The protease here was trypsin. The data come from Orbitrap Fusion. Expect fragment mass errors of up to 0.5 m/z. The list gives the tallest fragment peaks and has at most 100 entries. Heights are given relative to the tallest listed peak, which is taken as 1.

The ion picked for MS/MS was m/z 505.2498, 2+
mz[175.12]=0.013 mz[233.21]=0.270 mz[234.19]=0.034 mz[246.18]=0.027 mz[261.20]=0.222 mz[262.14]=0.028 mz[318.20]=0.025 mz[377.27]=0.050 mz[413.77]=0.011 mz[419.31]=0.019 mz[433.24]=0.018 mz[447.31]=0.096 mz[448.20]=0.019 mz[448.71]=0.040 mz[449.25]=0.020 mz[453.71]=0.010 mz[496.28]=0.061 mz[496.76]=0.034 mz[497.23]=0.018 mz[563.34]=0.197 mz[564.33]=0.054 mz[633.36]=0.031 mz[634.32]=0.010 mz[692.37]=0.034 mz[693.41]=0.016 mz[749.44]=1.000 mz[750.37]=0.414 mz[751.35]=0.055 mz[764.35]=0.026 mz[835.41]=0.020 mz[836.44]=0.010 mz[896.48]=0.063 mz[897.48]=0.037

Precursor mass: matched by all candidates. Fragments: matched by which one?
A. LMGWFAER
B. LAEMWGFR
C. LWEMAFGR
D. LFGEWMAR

D (LFGEWMAR). Matched b and y ions per candidate: 5 for A, 4 for B, 4 for C and 14 for D.

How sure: 99%
Ion assignments: y6 at 749.44; y6 M+1 at 750.37; a2 at 233.21; b2 at 261.20; y4 at 563.34; b4 at 447.31; y7 at 896.48; precursor-H2O^2 at 496.28; y4 M+1 at 564.33; y3 at 377.27; y7^2 at 448.71; y7 M+1 at 897.48; y5 at 692.37; b5 at 633.36; y2 at 246.18; b6 at 764.35; b3 at 318.20; b7 at 835.41; b4 M+1 at 448.20; y5 M+1 at 693.41; b7 M+1 at 836.44; b5 M+1 at 634.32